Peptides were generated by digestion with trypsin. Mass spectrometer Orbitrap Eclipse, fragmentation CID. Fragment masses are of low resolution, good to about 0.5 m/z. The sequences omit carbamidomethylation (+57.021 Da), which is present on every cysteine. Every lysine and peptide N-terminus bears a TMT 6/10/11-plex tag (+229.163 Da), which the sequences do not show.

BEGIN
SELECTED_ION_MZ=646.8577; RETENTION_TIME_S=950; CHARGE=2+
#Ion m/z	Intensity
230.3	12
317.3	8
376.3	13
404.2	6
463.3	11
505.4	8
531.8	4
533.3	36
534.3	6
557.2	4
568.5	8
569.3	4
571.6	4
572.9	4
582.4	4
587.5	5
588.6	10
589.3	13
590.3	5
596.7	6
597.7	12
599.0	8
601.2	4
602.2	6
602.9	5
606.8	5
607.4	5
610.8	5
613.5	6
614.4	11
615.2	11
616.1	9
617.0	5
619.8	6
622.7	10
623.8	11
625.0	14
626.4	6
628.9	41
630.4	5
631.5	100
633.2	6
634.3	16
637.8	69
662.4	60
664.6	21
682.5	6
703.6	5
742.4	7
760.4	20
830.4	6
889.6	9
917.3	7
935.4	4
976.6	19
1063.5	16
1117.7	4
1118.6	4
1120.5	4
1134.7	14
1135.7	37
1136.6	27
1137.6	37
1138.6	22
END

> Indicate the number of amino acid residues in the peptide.
It contains 8 residues.

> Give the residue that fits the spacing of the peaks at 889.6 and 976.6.
Peak-to-peak difference 87.0; matches serine (S), residue mass 87.0.

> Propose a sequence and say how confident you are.
SSEEPASK (confidence 99%)

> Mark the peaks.
376.3 y1; 463.3 y2; 631.5 y4; 760.4 y5; 889.6 y6; 976.6 y7; 317.3 b1; 404.2 b2; 533.3 b3; 662.4 b4; 830.4 b6; 613.5 y4-H2O; 614.4 y4-NH3; 505.4 a3; 637.8 prec-H2O++

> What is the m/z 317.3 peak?
The m/z 317.3 peak is b1, meaning the first residue (S), charge 1+.

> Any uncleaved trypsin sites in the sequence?
There are none.

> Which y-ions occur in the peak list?
y1, y2, y4, y5, y6 and y7.

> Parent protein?
Zinc finger protein 512B (Zfp512b, B7ZCR6), residues 829 to 836.